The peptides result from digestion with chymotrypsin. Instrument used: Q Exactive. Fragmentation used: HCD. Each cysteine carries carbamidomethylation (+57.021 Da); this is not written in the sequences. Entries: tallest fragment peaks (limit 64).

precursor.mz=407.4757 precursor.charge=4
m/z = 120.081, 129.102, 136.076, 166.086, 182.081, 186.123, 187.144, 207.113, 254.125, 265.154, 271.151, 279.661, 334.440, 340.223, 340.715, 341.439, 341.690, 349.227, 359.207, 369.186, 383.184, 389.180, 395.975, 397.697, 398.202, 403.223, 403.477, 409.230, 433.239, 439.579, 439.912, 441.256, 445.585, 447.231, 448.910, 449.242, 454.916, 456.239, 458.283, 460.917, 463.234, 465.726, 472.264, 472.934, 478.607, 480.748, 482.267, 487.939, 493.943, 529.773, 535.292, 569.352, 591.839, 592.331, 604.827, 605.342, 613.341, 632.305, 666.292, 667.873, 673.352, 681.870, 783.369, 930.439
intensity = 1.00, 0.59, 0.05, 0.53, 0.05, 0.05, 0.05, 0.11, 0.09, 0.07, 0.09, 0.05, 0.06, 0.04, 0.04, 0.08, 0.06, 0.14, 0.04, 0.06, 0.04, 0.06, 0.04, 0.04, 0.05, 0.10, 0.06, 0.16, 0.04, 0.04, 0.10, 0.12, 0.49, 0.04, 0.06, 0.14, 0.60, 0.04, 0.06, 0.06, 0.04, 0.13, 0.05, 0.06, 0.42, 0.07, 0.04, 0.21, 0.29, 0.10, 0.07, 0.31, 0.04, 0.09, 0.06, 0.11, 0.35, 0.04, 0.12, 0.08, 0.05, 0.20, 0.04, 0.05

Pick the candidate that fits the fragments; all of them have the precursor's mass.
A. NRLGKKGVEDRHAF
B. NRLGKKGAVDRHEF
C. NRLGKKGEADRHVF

C (NRLGKKGEADRHVF).

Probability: 99%
Peak labels:
ion	m/z
imm F	120.081
y1	166.086
internal GK	186.123
b2-NH3	254.125
y2	265.154
b2	271.151
y4++	279.661
b6-H2O++	340.223
b6-NH3++	340.715
b6++	349.227
precursor-NH3++++	403.223
precursor-NH3++++ iso1	403.477
b11+++	409.230
b4	441.256
b12+++	454.916
y8++	465.726
b13+++	487.939
y9++	529.773
b10++	535.292
b5	569.352
b11-NH3++	604.827
b11++	613.341
b12++	681.870
y8	930.439